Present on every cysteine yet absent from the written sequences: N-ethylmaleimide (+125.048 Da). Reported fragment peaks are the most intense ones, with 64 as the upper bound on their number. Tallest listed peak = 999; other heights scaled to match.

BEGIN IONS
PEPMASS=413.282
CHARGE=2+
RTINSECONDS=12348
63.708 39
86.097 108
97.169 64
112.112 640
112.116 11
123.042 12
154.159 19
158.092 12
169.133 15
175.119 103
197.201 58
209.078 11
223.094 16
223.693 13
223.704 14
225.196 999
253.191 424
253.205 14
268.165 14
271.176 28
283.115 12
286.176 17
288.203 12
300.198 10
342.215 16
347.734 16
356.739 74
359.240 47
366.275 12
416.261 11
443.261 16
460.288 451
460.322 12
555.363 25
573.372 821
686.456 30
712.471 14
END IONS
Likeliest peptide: (+26.02)-LLITAIR
Match probability: 80%
Identified fragments:
ion	m/z
y1	175.119
y2	288.203
y3	359.240
y4	460.288
y5	573.372
y6	686.456
b2	253.191
b3	366.275
y1-NH3	158.092
y2-NH3	271.176
y3-NH3	342.215
y4-NH3	443.261
y5-H2O	555.363
a1	112.112
a2	225.196
int. ITA-H2O	268.165
int. ITA	286.176
immonium L/I	86.097

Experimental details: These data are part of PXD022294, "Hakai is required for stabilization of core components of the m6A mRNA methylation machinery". Source organism: Drosophila melanogaster. The sample: strain: S2R+; material: cells; genotype: control knockdown (lacZ dsRNA). Cleaved with trypsin. The spectra come from Q Exactive Plus, and fragmentation was by HCD.